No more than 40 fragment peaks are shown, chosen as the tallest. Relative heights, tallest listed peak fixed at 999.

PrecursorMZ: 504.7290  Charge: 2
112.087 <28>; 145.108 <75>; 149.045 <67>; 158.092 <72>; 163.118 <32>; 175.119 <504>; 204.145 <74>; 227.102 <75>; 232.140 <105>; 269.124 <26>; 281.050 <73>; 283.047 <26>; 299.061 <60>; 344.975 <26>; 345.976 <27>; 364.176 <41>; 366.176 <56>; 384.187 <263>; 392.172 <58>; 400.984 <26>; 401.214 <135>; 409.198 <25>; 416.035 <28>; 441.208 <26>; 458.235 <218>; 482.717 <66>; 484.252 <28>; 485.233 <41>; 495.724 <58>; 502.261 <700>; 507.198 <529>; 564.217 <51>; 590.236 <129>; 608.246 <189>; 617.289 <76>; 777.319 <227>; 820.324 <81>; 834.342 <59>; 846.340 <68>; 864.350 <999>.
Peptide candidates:
1. [iTRAQ4plex]-SC[Carbamidomethyl]DTPER | very strong, 99%
Mods: an iTRAQ 4-plex tag on the N-terminus and carbamidomethylation on C2; Molecular formula: C36[13C]3H65N12[15N]O16S; Error: -2.9 ppm; Intensity explained: 64%; Backbone bonds with an ion: 5 of 6; Protein: Complement decay-accelerating factor transmembrane isoform (Cd55b, Q61476)
Ions assigned:
| m/z | ion |
|---|---|
| 112.087 | R-NH3 immonium |
| 145.108 | tag ion |
| 158.092 | y1-NH3 |
| 175.119 | y1 |
| 204.145 | a1 |
| 227.102 | internal-PE |
| 232.140 | b1 |
| 364.176 | a2 |
| 384.187 | y3-NH3 |
| 392.172 | b2 |
| 401.214 | y3 |
| 484.252 | y4-H2O |
| 485.233 | y4-NH3 |
| 495.724 | parent-H2O 2+ |
| 502.261 | y4 |
| 507.198 | b3 |
| 590.236 | b4-H2O |
| 608.246 | b4 |
| 617.289 | y5 |
| 777.319 | y6 |
| 834.342 | b6 |

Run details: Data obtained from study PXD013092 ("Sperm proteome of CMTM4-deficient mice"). The sample comes from Mus musculus. Cleaved with trypsin. For these measurements the instrument was Q Exactive.